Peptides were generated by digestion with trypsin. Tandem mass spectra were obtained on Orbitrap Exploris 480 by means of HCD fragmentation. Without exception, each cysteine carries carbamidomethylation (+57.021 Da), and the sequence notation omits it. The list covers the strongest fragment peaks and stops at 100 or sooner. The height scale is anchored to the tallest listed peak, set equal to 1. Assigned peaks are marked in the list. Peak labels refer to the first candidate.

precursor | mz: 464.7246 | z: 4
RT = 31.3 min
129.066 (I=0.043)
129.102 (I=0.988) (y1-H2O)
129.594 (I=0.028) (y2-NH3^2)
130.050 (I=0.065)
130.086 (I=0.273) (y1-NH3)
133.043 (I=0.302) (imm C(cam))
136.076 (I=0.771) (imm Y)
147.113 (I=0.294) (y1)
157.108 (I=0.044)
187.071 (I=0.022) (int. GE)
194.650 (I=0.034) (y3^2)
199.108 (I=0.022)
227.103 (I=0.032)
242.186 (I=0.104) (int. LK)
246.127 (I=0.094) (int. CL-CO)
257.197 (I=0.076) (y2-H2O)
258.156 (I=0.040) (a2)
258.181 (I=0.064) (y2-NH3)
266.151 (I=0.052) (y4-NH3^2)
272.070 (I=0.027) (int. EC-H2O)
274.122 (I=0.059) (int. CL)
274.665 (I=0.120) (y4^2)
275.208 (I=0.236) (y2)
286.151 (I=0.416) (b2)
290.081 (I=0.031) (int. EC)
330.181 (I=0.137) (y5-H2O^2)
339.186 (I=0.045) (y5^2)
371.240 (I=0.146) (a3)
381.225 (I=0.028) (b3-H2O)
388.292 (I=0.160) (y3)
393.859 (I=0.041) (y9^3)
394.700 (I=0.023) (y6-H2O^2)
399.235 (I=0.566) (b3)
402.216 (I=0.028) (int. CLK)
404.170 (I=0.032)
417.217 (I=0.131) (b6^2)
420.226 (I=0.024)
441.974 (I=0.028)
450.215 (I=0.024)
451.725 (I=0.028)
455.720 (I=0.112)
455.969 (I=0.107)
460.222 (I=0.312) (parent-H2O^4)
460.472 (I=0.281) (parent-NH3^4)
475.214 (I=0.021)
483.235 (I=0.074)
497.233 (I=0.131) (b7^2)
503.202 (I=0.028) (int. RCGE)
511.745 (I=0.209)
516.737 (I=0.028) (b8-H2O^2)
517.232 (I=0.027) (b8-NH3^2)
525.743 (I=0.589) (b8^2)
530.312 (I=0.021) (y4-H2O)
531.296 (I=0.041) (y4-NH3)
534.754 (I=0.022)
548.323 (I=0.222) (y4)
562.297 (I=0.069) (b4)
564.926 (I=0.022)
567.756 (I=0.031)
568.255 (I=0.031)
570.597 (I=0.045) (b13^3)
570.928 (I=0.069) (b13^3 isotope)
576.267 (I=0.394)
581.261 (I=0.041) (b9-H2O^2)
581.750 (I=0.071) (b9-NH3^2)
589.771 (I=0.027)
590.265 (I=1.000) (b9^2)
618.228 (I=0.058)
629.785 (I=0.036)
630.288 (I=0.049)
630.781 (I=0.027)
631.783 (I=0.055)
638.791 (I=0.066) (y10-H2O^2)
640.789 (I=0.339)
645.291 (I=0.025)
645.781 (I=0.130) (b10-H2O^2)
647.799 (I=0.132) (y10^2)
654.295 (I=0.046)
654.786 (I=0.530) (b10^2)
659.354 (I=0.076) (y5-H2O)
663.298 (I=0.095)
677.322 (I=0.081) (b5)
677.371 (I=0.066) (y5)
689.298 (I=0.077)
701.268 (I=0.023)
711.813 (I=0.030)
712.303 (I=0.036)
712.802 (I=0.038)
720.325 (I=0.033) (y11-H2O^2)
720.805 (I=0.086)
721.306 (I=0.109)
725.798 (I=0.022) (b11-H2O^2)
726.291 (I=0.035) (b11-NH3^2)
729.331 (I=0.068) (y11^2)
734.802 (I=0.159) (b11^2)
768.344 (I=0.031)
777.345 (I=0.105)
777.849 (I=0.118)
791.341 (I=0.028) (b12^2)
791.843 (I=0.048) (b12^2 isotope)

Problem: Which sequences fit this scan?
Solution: RELYDRCGEECLKK
Probability correct: 99%

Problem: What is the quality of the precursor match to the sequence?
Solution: The error is -1.3 ppm, given a calculated m/z of 464.7252.

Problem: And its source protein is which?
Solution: DnaJ homolog shv (LOC113493285, A0A7E5VFE9), residues 83 to 96.

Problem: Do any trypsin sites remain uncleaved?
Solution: 3; cleavage was missed after R1, R6 and K13.

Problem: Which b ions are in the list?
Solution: b2, b3, b4, b5, b6, b7, b8, b9, b10, b11, b12 and b13.